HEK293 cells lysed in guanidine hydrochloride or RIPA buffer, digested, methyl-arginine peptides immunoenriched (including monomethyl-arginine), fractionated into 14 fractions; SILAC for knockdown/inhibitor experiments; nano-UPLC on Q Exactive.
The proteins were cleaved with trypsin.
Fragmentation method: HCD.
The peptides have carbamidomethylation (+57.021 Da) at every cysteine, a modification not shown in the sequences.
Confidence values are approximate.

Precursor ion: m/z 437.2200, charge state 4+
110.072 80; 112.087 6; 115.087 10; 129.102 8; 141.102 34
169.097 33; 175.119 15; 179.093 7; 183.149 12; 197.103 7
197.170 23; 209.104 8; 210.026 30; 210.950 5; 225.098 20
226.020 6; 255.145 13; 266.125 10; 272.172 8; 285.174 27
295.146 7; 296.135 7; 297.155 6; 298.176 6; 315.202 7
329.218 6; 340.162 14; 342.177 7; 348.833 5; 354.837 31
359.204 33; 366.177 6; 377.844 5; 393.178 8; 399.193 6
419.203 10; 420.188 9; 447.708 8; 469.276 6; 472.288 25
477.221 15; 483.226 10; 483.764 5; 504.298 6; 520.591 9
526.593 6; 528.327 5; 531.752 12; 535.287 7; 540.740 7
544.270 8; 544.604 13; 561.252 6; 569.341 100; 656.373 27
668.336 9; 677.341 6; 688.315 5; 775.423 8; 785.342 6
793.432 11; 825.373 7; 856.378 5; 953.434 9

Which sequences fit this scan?
- PASHSHAHQHSPISPR: 99%

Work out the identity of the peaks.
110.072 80 H immonium; 112.087 6 R-NH3 immonium; 115.087 10 ?; 129.102 8 ?; 141.102 34 a2
169.097 33 b2; 175.119 15 y1; 179.093 7 ?; 183.149 12 ?; 197.103 7 internal SH-CO
197.170 23 ?; 209.104 8 internal HA; 210.026 30 ?; 210.950 5 ?; 225.098 20 internal SH
226.020 6 ?; 255.145 13 y2-NH3; 266.125 10 internal HQ; 272.172 8 y2; 285.174 27 y5++
295.146 7 ?; 296.135 7 internal ASH; 297.155 6 ?; 298.176 6 internal SPI; 315.202 7 ?
329.218 6 ?; 340.162 14 ?; 342.177 7 y3-NH3; 348.833 5 ?; 354.837 31 ?
359.204 33 y3; 366.177 6 ?; 377.844 5 ?; 393.178 8 b11+++; 399.193 6 ?
419.203 10 ?; 420.188 9 ?; 447.708 8 ?; 469.276 6 ?; 472.288 25 y4
477.221 15 b9++; 483.226 10 ?; 483.764 5 ?; 504.298 6 ?; 520.591 9 ?
526.593 6 y14+++; 528.327 5 ?; 531.752 12 ?; 535.287 7 ?; 540.740 7 ?
544.270 8 ?; 544.604 13 ?; 561.252 6 ?; 569.341 100 y5; 656.373 27 y6
668.336 9 y12-H2O++; 677.341 6 y12++; 688.315 5 b7; 775.423 8 y7-H2O; 785.342 6 ?
793.432 11 y7; 825.373 7 b8; 856.378 5 ?; 953.434 9 b9

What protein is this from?
Nuclear receptor corepressor 2 (NCOR2, Q9Y618), residues 1848 to 1863.

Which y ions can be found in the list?
y1, y2, y3, y4, y5, y6, y7, y12 and y14.